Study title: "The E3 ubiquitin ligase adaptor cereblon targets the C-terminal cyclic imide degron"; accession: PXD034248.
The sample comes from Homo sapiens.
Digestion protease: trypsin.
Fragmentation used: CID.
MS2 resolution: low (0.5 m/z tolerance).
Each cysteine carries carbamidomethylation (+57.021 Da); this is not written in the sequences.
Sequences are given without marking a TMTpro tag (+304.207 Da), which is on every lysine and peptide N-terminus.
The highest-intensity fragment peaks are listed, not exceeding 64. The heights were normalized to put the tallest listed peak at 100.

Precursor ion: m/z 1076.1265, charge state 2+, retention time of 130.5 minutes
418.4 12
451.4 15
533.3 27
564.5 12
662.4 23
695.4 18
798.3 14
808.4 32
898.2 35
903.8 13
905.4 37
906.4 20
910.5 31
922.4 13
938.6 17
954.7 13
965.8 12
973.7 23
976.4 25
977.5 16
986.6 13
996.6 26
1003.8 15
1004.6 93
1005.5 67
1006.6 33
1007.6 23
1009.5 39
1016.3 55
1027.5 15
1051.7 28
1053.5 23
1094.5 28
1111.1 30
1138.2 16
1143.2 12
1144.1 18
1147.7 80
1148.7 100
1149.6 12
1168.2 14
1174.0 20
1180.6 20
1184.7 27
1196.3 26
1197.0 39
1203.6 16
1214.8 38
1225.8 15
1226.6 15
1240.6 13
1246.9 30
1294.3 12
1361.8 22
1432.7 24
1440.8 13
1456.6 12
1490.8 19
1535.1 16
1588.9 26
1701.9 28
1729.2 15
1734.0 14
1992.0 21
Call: LDEGWVPLEIMIK
Confidence: 99%
Formula: C88[13C]14H165N17[15N]4O26S
Theoretical neutral mass: 2150.2306 Da
Precursor mass error: +3.6 ppm
Intensity explained: 35%
Backbone bonds with an ion: 11 of 12
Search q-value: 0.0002
Organism: Homo sapiens
Fragment matches: 1004.6 = b6, 1147.7 = y7, 1005.5 = b6 13C, 1214.8 = b8, 905.4 = b5, 808.4 = y4, 1246.9 = y8, 533.3 = b2, 1432.7 = y9, 662.4 = b3, 906.4 = b5 13C, 695.4 = y3, 451.4 = y1, 1734.0 = y12, 986.6 = b6-H2O, 418.4 = b1, 564.5 = y2, 1456.6 = b10